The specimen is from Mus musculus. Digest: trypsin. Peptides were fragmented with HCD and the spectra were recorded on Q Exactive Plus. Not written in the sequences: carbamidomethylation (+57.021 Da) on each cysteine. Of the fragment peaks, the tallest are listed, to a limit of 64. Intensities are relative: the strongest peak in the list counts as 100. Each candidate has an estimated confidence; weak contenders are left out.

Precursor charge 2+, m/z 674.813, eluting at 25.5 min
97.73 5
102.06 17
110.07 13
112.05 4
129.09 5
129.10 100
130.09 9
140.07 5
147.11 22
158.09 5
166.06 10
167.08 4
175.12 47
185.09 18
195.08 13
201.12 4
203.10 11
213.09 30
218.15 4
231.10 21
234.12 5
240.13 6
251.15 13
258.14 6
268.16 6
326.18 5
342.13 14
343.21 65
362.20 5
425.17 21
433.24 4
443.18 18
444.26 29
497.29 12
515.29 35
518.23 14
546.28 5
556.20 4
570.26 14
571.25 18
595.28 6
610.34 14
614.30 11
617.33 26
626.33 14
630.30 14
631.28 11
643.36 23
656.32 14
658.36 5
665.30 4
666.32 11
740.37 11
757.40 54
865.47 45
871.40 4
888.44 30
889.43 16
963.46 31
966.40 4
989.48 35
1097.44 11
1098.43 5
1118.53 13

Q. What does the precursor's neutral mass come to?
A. The neutral mass is 1347.611 Da, from (m/z − 1.00728) × 2.

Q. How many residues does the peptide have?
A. Number of residues: 12.

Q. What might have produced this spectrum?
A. ETETMNQATPAR 0.99

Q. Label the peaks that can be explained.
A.
102.06  a1
158.09  y1-NH3
175.12  y1
203.10  a2
213.09  b2-H2O
231.10  b2
326.18  y3-NH3
342.13  b3-H2O
343.21  y3
443.18  b4-H2O
444.26  y4
497.29  y5-H2O
515.29  y5
626.33  y6-NH3
643.36  y6
740.37  y7-NH3
757.40  y7
871.40  y8-NH3
888.44  y8
989.48  y9
1118.53  y10

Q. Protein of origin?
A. Isoform 2 of Calcium-dependent secretion activator 2 (Cadps2, Q8BYR5-2), residues 832 to 843 (shared; other genes: 4).